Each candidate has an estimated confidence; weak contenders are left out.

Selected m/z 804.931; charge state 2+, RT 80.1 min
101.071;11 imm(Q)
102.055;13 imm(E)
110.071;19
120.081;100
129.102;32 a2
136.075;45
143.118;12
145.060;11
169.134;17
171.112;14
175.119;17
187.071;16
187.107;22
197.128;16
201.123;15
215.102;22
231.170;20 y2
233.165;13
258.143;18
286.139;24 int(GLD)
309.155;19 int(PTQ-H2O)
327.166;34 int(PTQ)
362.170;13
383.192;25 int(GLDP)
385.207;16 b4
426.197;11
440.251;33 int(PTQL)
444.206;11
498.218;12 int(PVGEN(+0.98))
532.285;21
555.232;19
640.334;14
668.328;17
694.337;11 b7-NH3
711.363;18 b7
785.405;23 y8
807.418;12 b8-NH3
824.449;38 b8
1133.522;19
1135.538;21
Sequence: VGLDPTQLPVGEN(+0.98)GIV 0.80; or something unlisted 0.20
Observed mass: 1607.847 Da

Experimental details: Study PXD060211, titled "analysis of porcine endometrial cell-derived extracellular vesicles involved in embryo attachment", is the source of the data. The sample under study is from Sus scrofa domesticus. EVs isolated from serum-free conditioned medium of primary endometrial cells; proteins separated by 12.5% SDS-PAGE, in-gel trypsin digestion; nano-RP C18 LC (100 min gradient) on Q Exactive Plus, DDA; emPAI quantification. Sample details: strain: primary endometrial cells; material: extracellular vesicles from cell culture medium; medium: DMEM without fetal bovine serum. The peptides result from digestion with trypsin.